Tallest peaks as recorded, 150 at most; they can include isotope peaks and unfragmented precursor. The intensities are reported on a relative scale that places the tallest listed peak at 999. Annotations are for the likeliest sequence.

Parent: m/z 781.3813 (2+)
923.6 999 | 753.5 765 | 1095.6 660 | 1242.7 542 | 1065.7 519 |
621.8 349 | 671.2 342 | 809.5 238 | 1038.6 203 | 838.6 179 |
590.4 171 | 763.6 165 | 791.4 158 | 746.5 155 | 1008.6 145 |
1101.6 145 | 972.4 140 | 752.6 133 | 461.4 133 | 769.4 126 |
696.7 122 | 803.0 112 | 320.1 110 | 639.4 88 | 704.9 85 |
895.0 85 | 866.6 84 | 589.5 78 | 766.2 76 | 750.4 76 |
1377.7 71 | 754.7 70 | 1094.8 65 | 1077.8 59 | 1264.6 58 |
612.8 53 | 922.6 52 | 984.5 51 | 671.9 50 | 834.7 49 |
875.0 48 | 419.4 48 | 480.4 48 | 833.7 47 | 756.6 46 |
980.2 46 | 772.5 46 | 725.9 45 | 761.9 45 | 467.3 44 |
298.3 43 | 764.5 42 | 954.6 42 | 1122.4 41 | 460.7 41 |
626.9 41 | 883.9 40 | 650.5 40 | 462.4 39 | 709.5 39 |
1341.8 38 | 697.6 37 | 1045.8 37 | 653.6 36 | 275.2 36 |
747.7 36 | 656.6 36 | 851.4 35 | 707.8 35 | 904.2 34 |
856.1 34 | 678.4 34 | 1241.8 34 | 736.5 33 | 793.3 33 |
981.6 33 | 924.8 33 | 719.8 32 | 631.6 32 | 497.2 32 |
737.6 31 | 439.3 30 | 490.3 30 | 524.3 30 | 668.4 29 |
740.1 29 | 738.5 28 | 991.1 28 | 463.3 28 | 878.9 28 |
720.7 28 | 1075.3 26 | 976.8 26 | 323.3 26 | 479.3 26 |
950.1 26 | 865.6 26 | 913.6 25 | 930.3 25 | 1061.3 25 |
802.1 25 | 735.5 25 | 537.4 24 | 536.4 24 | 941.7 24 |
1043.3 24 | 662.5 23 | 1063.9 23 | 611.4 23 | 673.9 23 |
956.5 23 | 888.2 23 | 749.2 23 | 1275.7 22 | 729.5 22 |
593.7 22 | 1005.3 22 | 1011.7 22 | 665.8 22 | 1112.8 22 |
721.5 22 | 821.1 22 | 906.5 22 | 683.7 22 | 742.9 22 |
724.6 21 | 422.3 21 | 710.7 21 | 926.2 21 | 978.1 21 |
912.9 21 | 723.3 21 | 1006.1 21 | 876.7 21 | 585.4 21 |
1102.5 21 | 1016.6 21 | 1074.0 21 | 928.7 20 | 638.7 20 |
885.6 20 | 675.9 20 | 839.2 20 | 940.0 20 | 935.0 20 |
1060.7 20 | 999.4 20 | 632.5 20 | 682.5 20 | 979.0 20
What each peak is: y2 298.3, y3 461.4, y4 590.4, y5 753.5, y6 866.6, y7 923.6, y8 1038.6, y9 1095.6, y10 1242.7, y10(2+) 621.8, y11 1341.8, y11(2+) 671.2, b3 320.1, b4 467.3, b5 524.3, b6 639.4, b8 809.5, b9 972.4, b10 1101.6, b11 1264.6, b12 1377.7, y7-NH3 906.5, b7-H2O 678.4, b8-H2O 791.4, b9-H2O 954.6, a4 439.3, b10 iso1 1102.5
Possible identities:
* GYVFGDGIYEYIR(+10) (very high, 99%)
Modifications: a heavy SILAC label on R13; Error: -0.5 ppm; Bond coverage: 11 of 12; Species: Staphylococcus aureus; Observed mass: 1560.748 Da

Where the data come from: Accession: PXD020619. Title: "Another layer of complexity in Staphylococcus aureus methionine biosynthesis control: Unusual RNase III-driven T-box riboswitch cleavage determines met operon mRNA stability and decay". The sample comes from Staphylococcus aureus subsp. aureus str. Newman. The digesting enzyme was trypsin. Dissociation method: CID. Fragment masses are of low resolution, good to about 0.5 m/z.